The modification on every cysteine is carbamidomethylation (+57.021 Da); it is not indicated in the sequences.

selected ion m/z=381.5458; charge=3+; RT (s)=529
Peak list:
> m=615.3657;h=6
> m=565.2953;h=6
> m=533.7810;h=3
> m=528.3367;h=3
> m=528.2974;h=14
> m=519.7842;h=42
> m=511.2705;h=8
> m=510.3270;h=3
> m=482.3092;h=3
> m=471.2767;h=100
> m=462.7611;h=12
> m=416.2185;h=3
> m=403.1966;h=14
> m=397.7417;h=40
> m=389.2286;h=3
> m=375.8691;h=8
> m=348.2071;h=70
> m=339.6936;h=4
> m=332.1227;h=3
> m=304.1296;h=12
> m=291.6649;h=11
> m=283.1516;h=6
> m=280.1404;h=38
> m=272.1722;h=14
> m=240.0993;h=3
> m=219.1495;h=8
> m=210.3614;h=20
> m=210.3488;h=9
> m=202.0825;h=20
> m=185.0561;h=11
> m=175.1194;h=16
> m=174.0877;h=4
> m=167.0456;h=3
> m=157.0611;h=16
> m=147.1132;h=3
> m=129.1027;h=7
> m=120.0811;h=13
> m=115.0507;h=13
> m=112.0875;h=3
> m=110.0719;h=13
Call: SNFVLHNRR
Conf.: near certain, 99%
Modified residues: none; Chemical formula: C49H79N19O13; Calculated mass: 1141.6105 Da; Precursor error: +4.5 ppm; Explained intensity: 68%; Bond coverage: 6 of 8; Stretches of unproven order: H6-R8
Interpreted peaks: y7 2+ = 471.2767, y5 2+ = 348.2071, y8-NH3 2+ = 519.7842, y6 2+ = 397.7417, b2 = 202.0825, y1 = 175.1194, y8 2+ = 528.2974, H immonium = 110.0719, F immonium = 120.0811, y7-NH3 2+ = 462.7611, b2-NH3 = 185.0561, y4 2+ = 291.6649, precursor-NH3 3+ = 375.8691, y4-NH3 2+ = 283.1516, y4-NH3 = 565.2953, a2 = 174.0877, y5-NH3 2+ = 339.6936, R-NH3 immonium = 112.0875, b3-NH3 = 332.1227, y6-NH3 2+ = 389.2286

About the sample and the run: Taxon: Homo sapiens. Experimental condition: strain: U2OS; material: cells; method: Q Exactive HF; fraction: F6. Cleaved with trypsin. Fragmentation used: HCD.